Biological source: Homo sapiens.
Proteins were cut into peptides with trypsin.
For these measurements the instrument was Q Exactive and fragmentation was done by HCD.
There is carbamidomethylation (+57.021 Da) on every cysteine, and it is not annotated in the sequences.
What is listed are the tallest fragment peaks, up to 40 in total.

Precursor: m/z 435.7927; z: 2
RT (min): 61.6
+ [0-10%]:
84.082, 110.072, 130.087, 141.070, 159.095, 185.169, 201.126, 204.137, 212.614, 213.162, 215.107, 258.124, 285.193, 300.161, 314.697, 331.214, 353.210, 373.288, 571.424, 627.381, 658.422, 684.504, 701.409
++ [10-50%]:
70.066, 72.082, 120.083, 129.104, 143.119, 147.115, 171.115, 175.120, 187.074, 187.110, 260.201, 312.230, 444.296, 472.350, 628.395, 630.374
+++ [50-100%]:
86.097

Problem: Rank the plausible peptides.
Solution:
- ADLVVILK	0.99

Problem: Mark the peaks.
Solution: {"72.082": "imm V", "84.082": "imm K-NH3", "86.097": "imm L/I", "129.104": "y1-H2O", "130.087": "y1-NH3", "147.115": "y1", "187.074": "b2", "260.201": "y2", "300.161": "b3", "312.230": "internal LVV", "373.288": "y3", "472.350": "y4", "571.424": "y5", "684.504": "y6"}

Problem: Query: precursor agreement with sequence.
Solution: m/z (calc) = 435.7866; error = +14.0 ppm.

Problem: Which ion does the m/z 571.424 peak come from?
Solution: m/z 571.424 is y5: the last 5 residues (VVILK), charge 1+.